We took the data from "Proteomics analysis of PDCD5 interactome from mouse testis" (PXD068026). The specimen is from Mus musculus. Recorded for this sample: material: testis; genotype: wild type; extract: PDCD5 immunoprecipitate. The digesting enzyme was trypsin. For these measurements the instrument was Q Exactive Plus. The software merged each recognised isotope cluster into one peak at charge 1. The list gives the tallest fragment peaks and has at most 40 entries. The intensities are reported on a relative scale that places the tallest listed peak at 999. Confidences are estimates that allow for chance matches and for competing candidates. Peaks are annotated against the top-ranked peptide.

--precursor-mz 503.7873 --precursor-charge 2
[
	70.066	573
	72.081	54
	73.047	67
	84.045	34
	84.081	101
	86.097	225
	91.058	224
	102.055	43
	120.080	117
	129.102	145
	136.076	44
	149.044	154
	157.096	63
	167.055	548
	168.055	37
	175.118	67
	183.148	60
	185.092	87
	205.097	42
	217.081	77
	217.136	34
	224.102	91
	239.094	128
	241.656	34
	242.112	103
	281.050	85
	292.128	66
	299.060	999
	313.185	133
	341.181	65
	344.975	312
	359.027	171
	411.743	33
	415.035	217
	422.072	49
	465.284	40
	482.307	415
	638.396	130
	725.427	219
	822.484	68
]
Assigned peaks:
| m/z | ion |
|---|---|
| 175.12 | y1 +R |
| 482.31 | y4 +PPL |
| 638.40 | y6 +GV |
| 725.43 | y7 +S |
| 822.48 | y8 +P |
| 411.74 | y8^2 |
| 185.09 | b2 +(+42.01)-AA |
| 465.28 | y4-NH3 |
| 157.10 | a2 |
| 224.10 | internal PSG-H2O |
| 242.11 | internal PSG |
| 341.18 | internal PSGV |
| 70.07 | imm P |
| 72.08 | imm V |
| 86.10 | imm L/I |
Interpretation: (+42.01)-AAPSGVPPLR
P(correct): 0.99
Formula: C45H75N13O13 | Explained intensity: 36% | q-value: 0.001 | Source protein: Sperm-associated antigen 16 protein (Spag16, Q8K450) | Position in protein: 2-11 | Species: Mus musculus | Precursor neutral mass: 1005.560 Da | Order not shown by the fragments: A1-A2, G5-V6, P7-L9